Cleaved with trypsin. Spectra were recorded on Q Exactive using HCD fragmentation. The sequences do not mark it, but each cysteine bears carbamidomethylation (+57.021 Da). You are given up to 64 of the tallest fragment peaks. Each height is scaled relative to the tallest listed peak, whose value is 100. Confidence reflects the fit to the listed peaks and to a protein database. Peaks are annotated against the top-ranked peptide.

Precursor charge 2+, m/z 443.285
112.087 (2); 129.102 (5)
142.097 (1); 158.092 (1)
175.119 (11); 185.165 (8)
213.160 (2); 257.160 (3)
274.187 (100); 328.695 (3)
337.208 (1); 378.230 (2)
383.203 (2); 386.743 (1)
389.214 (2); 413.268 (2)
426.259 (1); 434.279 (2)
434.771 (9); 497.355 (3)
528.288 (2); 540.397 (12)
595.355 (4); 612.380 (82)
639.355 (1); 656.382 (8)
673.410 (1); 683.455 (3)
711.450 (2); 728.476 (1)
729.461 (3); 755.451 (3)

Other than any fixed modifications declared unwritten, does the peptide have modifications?
No.

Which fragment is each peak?
immonium R-NH3 at 112.087; y1-NH3 at 158.092; y1 at 175.119; a2 at 185.165; b2 at 213.160; y2-NH3 at 257.160; y2 at 274.187; y5-NH3++ at 328.695; y5++ at 337.208; y6-NH3++ at 378.230; y6++ at 386.743; y3 at 389.214; p-H2O++ at 434.279; p-NH3++ at 434.771; b4 at 497.355; y4-NH3 at 528.288; b5-NH3 at 595.355; b5 at 612.380; y5-NH3 at 656.382; y5 at 673.410; a6 at 683.455; b6 at 711.450; y6-NH3 at 755.451

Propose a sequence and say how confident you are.
LVKRDVR
Confidence: firm, 99%

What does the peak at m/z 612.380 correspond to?
The peak at m/z 612.380 is assigned to b5, which represents the first 5 residues (LVKRD), charge 1+.